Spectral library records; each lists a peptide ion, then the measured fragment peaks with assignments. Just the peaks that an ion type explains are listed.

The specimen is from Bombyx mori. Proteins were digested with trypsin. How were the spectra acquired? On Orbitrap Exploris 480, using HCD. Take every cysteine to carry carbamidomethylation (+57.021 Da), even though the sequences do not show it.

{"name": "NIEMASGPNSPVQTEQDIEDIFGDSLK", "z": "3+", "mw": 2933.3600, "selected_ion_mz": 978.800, "masses": [212.103,228.135,231.099,244.094,260.197,261.091,299.136,325.188,340.152,347.230,356.156,357.177,462.260,488.220,495.258,519.279,541.239,542.232,555.278,559.255,646.289,666.347,681.336,683.335,685.305,779.436,860.411,894.457,967.468,983.429,984.420,1001.442,1005.494,1023.501,1136.585,1180.544,1197.557,1251.617,1362.653,1379.669,1508.720,1609.765,1720.812,1737.830,1933.936,1934.928], "heights": [271,999,113,173,144,96,208,423,117,412,189,962,145,291,101,601,97,111,101,248,150,892,102,97,120,443,101,555,193,104,116,264,102,778,525,97,118,511,271,313,228,349,123,106,99,145], "label": ["int(PN)","b2","int(TE)","int(QD)","y2","int(EM)","int(PNS)","int(PVQ)","b3-17","y3","int(SGPN)","b3","y4","b4","int(PNSPV)","y5","b5-18","b5-17","int(PVQTE)","b5","b6","y6","y12-18^2","int(PVQTEQ)","b7-18","y7","y15-18^2","y8","y17^2","b10-18","b10-17","b10","y9-18","y9","y10","b12-17","b12","y11","y12-17","y12","y13","y14","y15-17","y15","y17","y17+i"]}
ID confidence: 90%

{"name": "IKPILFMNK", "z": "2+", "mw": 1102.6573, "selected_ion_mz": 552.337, "masses": [120.081,129.102,130.087,147.113,218.150,225.160,242.187,244.130,261.157,324.229,392.197,431.748,471.298,495.796,539.264,602.339,652.350,716.379,765.435,845.466,862.487], "heights": [60,999,29,78,20,11,53,19,67,78,56,42,69,13,78,27,119,20,38,23,273], "label": ["F immonium","y1-18","y1-17","y1","b4-17^2","b2-17","b2","y2-17","y2","int(PIL)","y3","y7^2","int(PILF)","y8^2","y4","int(PILFM)","y5","int(PILFMN)","y6","y7-17","y7"]}
ID confidence: 99%

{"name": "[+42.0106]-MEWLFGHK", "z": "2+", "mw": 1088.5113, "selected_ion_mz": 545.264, "masses": [120.081,129.102,130.086,146.064,147.113,159.092,167.093,174.059,195.088,266.161,284.172,288.135,298.118,303.101,316.128,341.193,342.156,394.218,449.733,455.240,461.187,470.252,488.262,489.179,601.347,787.426,898.459,916.468], "heights": [130,102,75,589,141,999,74,441,186,113,274,96,113,139,79,337,136,53,103,66,50,86,596,83,548,403,115,277], "label": ["F immonium","y1-18","y1-17","a1","y1","W immonium","int(GH-28)","b1","int(GH)","y2-18","y2","int(EW-28)","int(EW-18)","b2","int(EW)","y3","int(FGH)","y6^2","y7-18^2","int(LFGH)","a3","y4-18","y4","b3","y5","y6","y7-18","y7"]}
ID confidence: 99%

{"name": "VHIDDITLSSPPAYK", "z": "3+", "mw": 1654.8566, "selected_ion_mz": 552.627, "masses": [209.139,237.135,266.150,288.164,310.175,350.219,429.211,465.244,478.268,575.320,580.274,662.353,665.365,693.358,749.385,776.397,794.407,862.469], "heights": [97,632,193,104,108,218,110,116,280,999,580,257,121,347,484,529,176,150], "label": ["a2","b2","int(PPA)","y5^2","y2","b3","int(PPAY)","b4","y4","y5","b5","y6","a6","b6","y7","b7-18","b7","y8"]}
ID confidence: 99%